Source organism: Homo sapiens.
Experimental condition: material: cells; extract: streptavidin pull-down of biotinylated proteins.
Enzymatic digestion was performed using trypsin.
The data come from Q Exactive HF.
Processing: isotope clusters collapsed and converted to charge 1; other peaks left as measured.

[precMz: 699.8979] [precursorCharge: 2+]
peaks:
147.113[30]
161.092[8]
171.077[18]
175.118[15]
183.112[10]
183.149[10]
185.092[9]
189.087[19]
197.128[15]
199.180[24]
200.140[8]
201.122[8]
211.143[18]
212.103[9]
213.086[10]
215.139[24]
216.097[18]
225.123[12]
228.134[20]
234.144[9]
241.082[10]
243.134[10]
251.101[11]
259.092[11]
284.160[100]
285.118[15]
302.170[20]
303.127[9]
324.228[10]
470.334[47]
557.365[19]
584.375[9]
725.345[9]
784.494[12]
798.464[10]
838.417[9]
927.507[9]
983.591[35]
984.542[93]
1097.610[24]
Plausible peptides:
1) STLIGEDVNPLIK [high, 99%]
Mods: none
Precursor error: +3.3 ppm
Intensity explained: 62%
Backbone bonds with an ion: 8 of 12
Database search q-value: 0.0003
Organism: Homo sapiens
Order taken from the database: S1-T2, D7-V8, P10-I12
Marked peaks: 147.11 [y1], 161.09 [a2], 171.08 [b2-H2O], 183.15 [internal PL-CO], 189.09 [b2], 197.13 [internal TL-H2O], 211.14 [internal PL], 212.10 [internal NP], 215.14 [internal TL], 284.16 [b3-H2O], 302.17 [b3], 324.23 [internal PLI], 470.33 [y4], 584.38 [y5], 798.46 [y7], 927.51 [y8], 984.54 [y9], 1097.61 [y10]